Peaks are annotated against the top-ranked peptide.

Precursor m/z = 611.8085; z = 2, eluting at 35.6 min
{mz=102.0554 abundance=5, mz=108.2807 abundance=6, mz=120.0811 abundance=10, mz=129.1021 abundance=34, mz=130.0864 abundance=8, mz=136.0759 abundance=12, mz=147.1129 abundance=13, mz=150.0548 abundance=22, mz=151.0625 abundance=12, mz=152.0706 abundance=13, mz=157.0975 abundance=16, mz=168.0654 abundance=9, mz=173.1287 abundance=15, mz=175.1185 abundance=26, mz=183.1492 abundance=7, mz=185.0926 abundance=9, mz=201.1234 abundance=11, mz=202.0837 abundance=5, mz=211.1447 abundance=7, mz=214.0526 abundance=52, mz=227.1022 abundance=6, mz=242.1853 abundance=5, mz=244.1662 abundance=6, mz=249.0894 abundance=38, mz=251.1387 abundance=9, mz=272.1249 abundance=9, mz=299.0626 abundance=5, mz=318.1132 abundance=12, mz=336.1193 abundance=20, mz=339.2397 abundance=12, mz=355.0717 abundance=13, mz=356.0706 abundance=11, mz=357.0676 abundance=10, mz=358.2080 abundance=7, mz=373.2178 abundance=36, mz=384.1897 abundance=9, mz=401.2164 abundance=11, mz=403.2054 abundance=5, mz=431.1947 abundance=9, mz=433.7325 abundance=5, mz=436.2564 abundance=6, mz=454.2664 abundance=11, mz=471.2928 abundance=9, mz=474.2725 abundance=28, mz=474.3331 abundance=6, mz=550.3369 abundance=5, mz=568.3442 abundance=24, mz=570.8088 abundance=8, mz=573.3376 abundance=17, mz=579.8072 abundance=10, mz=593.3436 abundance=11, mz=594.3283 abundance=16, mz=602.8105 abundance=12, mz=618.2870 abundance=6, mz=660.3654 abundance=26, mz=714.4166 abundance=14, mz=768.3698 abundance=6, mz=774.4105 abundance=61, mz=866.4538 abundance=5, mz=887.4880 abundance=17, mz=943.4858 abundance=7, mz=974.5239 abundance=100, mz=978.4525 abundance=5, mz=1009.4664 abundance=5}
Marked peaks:
175.12,y1 +R
373.22,y3 +PT
474.27,y4 +T
573.34,y5 +V
660.37,y6 +S
774.41,y7 +N
887.49,y8 +L
974.52,y9 +S
249.09,b2 +TM[Oxidation]
336.12,b3 +S
185.09,b2-CH4SO
272.12,b3-CH4SO
318.11,b3-H2O
431.19,b4-H2O
579.81,precursor-CH4SO(2+)
602.81,precursor-H2O(2+)
173.13,SL-CO internal
201.12,SL internal
202.08,NS internal
Top hit: TM[Oxidation]SLNSVTPTR, 0.99
PTMs: oxidation on M2
Molecular formula: C49H87N15O19S
Calculated mass: 1221.6023 Da
Precursor mass error: +0.1 ppm
Matched intensity: 49%
Backbone bonds with an ion: 8 of 10
Observed mass: 1221.602 Da

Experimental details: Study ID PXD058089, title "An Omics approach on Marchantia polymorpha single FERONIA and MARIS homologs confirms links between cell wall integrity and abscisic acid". Taxonomy: Marchantia polymorpha. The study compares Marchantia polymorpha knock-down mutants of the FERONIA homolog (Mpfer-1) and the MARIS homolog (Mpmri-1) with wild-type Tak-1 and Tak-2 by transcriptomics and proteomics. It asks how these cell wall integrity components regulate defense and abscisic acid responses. Sample details: run type: fraction series; material: thallus with rhizoids; pooled conditions: Tak-1, Tak-2, Mpfer-1, Mpmri-1; extract: strong cation exchange fractionation; fraction: SCX fraction 5. Enzyme used for proteolysis: trypsin. Instrument: Q Exactive Plus; fragmentation: HCD.